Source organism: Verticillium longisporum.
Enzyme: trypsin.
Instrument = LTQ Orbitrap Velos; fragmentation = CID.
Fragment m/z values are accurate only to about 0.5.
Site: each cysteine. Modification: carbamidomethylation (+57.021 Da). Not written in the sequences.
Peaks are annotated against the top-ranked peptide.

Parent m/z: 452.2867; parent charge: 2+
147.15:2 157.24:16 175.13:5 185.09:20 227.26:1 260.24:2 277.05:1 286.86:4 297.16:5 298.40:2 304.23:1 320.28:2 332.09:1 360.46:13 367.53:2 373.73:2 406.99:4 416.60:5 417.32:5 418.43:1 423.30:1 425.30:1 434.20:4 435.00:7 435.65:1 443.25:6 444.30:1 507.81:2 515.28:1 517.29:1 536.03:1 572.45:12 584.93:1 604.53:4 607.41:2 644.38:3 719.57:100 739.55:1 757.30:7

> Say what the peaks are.
147.15 y1 | 157.24 a2 | 185.09 b2 | 260.24 y2 | 286.86 y6++ | 360.46 y7++ | 572.45 y6 | 644.38 b7 | 719.57 y7

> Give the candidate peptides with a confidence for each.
{"AIFGAALLK": "99%"}

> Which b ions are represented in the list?
b2 and b7.

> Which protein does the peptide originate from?
Peptidase A1 domain-containing protein (BN1723_016169, A0A0G4N9U1), residues 457 to 465 (other genes whose proteins hold it: 3).

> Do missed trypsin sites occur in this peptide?
No missed cleavages.